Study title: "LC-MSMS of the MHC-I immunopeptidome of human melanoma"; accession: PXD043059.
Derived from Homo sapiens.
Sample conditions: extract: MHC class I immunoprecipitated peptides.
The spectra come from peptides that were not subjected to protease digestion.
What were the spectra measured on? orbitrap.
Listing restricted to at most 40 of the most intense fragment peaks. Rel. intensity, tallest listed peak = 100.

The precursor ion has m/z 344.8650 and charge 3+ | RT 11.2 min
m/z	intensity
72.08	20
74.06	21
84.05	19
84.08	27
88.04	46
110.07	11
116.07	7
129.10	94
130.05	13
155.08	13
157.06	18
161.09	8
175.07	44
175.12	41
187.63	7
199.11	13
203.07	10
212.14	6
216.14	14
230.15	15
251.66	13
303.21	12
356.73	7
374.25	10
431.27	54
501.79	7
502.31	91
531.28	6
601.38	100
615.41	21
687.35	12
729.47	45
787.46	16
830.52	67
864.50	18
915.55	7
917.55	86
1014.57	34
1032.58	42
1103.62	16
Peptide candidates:
#1 DSTKVAGAKR, probability 99%
Precursor error: +0.8 ppm
Cleavages seen: 9 of 9
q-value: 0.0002
Protein: FLYWCH family member 2 (FLYWCH2, Q96CP2)
Location: 50-59
Observed mass: 1031.573 Da
Marked peaks: {"72.08": "V immonium", "74.06": "T immonium", "84.08": "K-NH3 immonium", "88.04": "a1", "175.07": "a2", "175.12": "y1", "187.63": "y3++", "203.07": "b2", "212.14": "int TK-H2O", "216.14": "y4++", "230.15": "int TK", "251.66": "y5++", "303.21": "y2", "356.73": "y7-NH3++", "374.25": "y3", "431.27": "y4", "502.31": "y5", "531.28": "b5", "601.38": "y6", "729.47": "y7", "830.52": "y8", "917.55": "y9", "1032.58": "p"}